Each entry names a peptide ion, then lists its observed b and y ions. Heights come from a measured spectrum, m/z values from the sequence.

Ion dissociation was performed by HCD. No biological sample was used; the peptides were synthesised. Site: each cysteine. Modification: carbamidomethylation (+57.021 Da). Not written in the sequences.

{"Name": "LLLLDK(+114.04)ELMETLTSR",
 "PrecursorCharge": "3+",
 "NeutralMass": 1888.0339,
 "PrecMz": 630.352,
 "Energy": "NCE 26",
 "productMz": [227.175,262.151,340.259,363.199,419.210,453.344,476.283,526.821,577.330,592.341,656.863,661.343,706.373,707.387,718.856,775.398,814.452,831.940,837.413,888.482,939.551,950.498,1052.635,1079.540,1183.676],
 "abundance": [46,5,17,16,4,4,13,3,27,5,4,7,29,9,22,41,3,100,19,12,9,8,5,5,5],
 "ann": ["b2","y2","b3","y3","y7++","b4","y4","b8++","y5","b9++","b10++","y10++","y6","b11++","y11++","y12++","b13++","y13++","y7","y14++","b7","y8","b8","y9","b9"]}

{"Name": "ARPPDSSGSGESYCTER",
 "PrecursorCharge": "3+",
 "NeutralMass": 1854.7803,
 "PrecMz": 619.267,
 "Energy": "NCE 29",
 "productMz": [175.119,228.146,283.124,304.162,312.659,356.175,364.655,384.685,405.209,408.171,428.201,456.712,472.693,501.203,521.233,537.278,544.719,564.749,565.240,624.310,646.281,711.342,726.296,728.303,768.363,814.828,815.335,855.396,912.417,944.378,1001.399,1041.460,1088.431,1128.492,1145.453,1291.555],
 "abundance": [9,22,5,7,1,2,10,6,23,6,16,11,2,1,13,15,3,8,71,12,4,16,2,46,27,11,100,21,20,17,28,17,6,8,4,2],
 "ann": ["y1","b2","y4++","y2","b6++","b7++","y5++","b8++","y3","y6++","b9++","b10++","y7++","y8++","b11++","b5","y9++","b12++","y4","b6","b13++","b7","b14++","y5","b8","y15++","y6","b9","b10","y7","y8","b11","y9","b12","y10","b13"]}

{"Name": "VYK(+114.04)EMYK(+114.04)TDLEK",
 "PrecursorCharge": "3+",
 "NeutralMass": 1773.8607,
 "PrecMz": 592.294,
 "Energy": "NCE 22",
 "productMz": [147.113,263.139,276.155,389.239,424.230,464.715,504.266,505.277,505.761,571.282,585.784,605.314,634.320,635.803,636.308,693.822,750.364,756.872,765.360,814.885,838.403,847.452,928.423,1010.515,1141.556,1270.598],
 "abundance": [6,12,3,5,10,1,5,6,14,9,11,26,4,6,6,3,1,100,9,4,57,11,5,6,2,1],
 "ann": ["y1","b2","y2","y3","y6++","b6++","y4","b3","y7++","y8++","b7++","y5","b4","y9++","b8++","b9++","b10++","y10++","b5","b11++","y11++","y6","b6","y7","y8","y9"]}

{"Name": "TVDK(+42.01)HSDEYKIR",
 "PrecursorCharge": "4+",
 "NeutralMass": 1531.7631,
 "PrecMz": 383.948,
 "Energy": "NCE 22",
 "productMz": [175.119,201.123,288.203,290.184,316.150,354.706,406.547,416.298,444.890,455.735,477.912,524.265,609.317,666.831],
 "abundance": [2,6,5,14,2,3,16,3,100,7,49,12,3,6],
 "ann": ["y1","b2","y2","y4++","b3","y5++","y9+++","y3","y10+++","y7++","y11+++","y8++","y9++","y10++"]}

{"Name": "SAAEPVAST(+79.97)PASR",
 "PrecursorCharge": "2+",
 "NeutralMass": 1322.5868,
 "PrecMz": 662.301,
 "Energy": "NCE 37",
 "productMz": [159.076,175.119,230.114,359.156,430.241,483.226,698.287,769.324,965.445],
 "abundance": [63,9,69,11,100,17,10,34,41],
 "ann": ["b2","y1","b3","b4","y4","y9++","y6","y7","y9"]}

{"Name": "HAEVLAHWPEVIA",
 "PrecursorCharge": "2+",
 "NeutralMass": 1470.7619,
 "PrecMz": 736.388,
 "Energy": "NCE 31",
 "productMz": [203.139,209.103,302.207,338.146,379.701,437.214,472.741,521.267,528.303,550.298,585.788,621.336,635.322,691.864,714.382,758.394,851.441,922.478,944.474,1035.562,1134.631,1170.569,1263.673,1269.637,1334.710],
 "abundance": [10,45,3,10,30,11,34,16,19,13,100,67,73,10,10,44,3,3,46,3,2,8,6,12,5],
 "ann": ["y2","b2","y3","b3","b7++","b4","b8++","b9++","y5","b5","b10++","b6","b11++","b12++","y6","b7","y7","y8","b8","y9","y10","b10","y11","b11","y12"]}

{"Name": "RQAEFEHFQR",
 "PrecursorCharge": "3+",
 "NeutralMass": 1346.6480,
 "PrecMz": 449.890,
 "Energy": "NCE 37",
 "productMz": [175.119,243.127,285.167,294.156,303.178,356.204,449.712,450.246,485.247,587.305,632.315,716.347,761.358,863.416],
 "abundance": [47,2,15,30,30,26,4,100,80,49,28,22,40,3],
 "ann": ["y1","b4++","b2","y4++","y2","b3","b7++","y3","b4","y4","b5","y5","b6","y6"]}

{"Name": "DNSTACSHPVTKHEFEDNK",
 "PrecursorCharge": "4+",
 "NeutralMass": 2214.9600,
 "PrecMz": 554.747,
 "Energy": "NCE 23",
 "productMz": [230.077,261.156,317.109,448.558,459.701,522.232,523.255,574.273,576.598,600.277,633.960,652.294,662.971,672.333,740.863,781.336,784.379,864.394,899.912],
 "abundance": [27,14,5,3,5,2,5,2,16,79,43,2,100,6,1,1,2,6,2],
 "ann": ["b2","y2","b3","y11+++","y7++","b14+++","y13+++","y9++","y14+++","y15+++","y16+++","y5","y17+++","y11++","y12++","y6","y13++","y14++","y15++"]}

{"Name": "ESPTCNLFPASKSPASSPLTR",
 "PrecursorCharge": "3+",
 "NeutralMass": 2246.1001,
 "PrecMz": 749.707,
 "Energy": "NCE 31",
 "productMz": [175.119,217.082,243.655,276.167,287.171,414.732,458.248,486.303,522.296,565.812,573.336,601.330,649.857,660.367,723.391,731.405,779.933,802.340,828.457,836.954,915.489,916.970,949.408,967.494,1016.020,1043.584,1130.616,1201.654,1298.706,1445.775],
 "abundance": [7,7,1,1,2,22,7,12,5,7,8,5,73,23,36,16,8,2,100,12,49,14,1,11,12,5,7,4,27,3],
 "ann": ["y1","b2","y4++","y2","y5++","y8++","y9++","y4","y10++","y11++","y5","y12++","y13++","y6","y14++","y7","y15++","b7","y8","y16++","y9","y17++","b8","y18++","y19++","y10","y11","y12","y13","y14"]}